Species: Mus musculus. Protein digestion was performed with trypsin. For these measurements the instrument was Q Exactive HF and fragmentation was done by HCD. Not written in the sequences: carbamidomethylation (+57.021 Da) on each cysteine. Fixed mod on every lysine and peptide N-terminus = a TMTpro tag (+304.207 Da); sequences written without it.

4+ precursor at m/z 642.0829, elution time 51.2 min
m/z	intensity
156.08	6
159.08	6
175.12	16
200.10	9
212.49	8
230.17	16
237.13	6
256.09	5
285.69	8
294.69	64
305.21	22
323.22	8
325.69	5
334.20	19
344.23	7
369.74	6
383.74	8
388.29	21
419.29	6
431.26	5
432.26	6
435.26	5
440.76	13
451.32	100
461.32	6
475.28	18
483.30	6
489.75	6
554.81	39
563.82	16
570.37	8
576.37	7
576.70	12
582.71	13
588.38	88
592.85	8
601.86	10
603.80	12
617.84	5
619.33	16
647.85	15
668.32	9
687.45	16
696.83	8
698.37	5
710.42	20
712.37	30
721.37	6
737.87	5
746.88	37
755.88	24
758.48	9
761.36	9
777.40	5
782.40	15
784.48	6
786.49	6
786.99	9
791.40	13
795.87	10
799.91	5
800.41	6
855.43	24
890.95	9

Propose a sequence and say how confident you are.
RHS[Phospho]VNLDEGESAQAVHK
Match confidence: very strong, 99%

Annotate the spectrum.
451.32,y1
588.38,y2
294.69,y2²⁺
687.45,y3
344.23,y3²⁺
758.48,y4
737.87,y11²⁺
461.32,b1
489.75,b5²⁺
603.80,b7²⁺
668.32,b8²⁺
696.83,b9²⁺
761.36,b10²⁺
570.37,y2-H2O
435.26,y5-NH3²⁺
334.20,b3-H3PO4²⁺
383.74,b4-H3PO4²⁺
440.76,b5-H3PO4²⁺
554.81,b7-H3PO4²⁺
619.33,b8-H3PO4²⁺
647.85,b9-H3PO4²⁺
712.37,b10-H3PO4²⁺
755.88,b11-H3PO4²⁺
795.87,b11-H2O²⁺
791.40,b12-H3PO4²⁺
855.43,b13-H3PO4²⁺
890.95,b14-H3PO4²⁺
159.08,internal-SA
200.10,internal-AQ
237.13,internal-VH
305.21,tag ion